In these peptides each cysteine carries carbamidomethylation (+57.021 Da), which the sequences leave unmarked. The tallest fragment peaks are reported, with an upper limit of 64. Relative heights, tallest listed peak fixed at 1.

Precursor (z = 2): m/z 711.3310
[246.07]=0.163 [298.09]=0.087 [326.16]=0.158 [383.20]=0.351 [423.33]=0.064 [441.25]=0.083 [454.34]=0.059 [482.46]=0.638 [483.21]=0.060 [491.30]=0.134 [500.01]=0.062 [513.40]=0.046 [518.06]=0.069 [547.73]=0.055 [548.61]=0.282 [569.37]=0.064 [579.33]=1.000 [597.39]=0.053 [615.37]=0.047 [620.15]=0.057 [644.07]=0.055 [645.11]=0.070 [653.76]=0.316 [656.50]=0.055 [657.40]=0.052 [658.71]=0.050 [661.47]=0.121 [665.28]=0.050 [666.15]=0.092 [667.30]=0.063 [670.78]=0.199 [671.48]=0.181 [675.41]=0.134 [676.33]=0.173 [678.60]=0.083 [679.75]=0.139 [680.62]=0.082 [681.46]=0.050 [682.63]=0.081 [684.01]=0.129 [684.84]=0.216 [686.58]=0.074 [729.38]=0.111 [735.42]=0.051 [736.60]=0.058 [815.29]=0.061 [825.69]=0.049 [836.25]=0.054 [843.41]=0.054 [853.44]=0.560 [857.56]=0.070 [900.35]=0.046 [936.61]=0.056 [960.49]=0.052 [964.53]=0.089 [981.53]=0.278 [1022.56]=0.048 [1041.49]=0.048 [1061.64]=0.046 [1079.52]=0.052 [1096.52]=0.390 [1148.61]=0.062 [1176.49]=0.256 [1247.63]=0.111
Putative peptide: [Formyl]-SPIDQCNPVHAR
Reliability: moderate, 75%
Other candidates: S[Formyl]PIDQCNPVHAR, very low, 10%
The site of the modification is ambiguous.
Neutral mass: 1420.647 Da
Peak labels for the leading candidate: y5+ = 579.33; y4+ = 482.46; y7+ = 853.44; y9+ = 1096.52; y3+ = 383.20; y11++ = 653.76; y8+ = 981.53; b10+ = 1176.49; y6-NH3+ = 676.33; y2+ = 246.07; b3+ = 326.16; y6-H2O+ = 675.41; y8++ = 491.30; b11+ = 1247.63; b6+ = 729.38; y8-NH3+ = 964.53; a3+ = 298.09; b4+ = 441.25; b4-H2O+ = 423.33; b5+ = 569.37; a10+ = 1148.61; b7+ = 843.41; y9-NH3+ = 1079.52; b9-NH3+ = 1022.56

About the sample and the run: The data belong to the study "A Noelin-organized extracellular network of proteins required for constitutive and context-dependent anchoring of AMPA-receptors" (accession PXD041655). Species listed for the study: Mus musculus and Rattus norvegicus. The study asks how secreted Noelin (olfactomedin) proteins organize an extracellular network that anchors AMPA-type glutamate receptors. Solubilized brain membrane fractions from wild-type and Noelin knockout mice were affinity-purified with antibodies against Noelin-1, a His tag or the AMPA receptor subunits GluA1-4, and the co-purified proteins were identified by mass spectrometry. Experimental condition: method: Orbitrap Elite, nanoLC-MS/MS, CID top-10, positive; genotype: wild type; treatment: affinity purification with anti-GluA1-4 antibody mix. The digesting enzyme was trypsin. Method used for fragmentation: CID. Fragment masses are of low resolution, good to about 0.5 m/z.